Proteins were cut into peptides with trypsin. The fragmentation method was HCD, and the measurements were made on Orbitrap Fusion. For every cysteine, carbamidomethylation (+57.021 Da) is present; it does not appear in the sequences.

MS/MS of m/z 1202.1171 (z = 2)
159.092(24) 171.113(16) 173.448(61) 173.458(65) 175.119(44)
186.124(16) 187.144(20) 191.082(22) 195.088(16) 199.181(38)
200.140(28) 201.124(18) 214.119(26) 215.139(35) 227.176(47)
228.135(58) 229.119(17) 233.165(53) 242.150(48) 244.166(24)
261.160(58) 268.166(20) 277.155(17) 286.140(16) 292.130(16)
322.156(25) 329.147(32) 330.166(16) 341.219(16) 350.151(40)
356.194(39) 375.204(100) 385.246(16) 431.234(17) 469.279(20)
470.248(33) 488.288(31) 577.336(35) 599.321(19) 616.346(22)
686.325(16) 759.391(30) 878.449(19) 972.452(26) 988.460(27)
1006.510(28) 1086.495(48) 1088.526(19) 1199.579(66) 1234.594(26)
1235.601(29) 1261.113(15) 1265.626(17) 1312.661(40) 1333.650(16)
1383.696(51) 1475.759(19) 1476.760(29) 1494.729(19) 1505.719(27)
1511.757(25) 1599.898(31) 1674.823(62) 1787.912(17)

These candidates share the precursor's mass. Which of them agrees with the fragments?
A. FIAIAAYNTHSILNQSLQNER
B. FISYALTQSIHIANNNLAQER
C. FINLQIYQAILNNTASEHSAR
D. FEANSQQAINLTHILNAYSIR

Chosen: C (FINLQIYQAILNNTASEHSAR). Compare the matched b and y ions: 2 for A, 4 for B, 15 for C and 1 for D.

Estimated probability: 90%
Explained peaks:
175.119	y1
233.165	a2
261.160	b2
341.219	internal INL
356.194	internal NLQ
375.204	b3
469.279	internal INLQ
470.248	y4
488.288	b4
599.321	b5-17
616.346	b5
686.325	y6
972.452	y9
1006.510	y18-17(2+)
1086.495	y10
1199.579	y11
1312.661	y12
1383.696	y13
1494.729	y14-17
1511.757	y14
1674.823	y15
1787.912	y16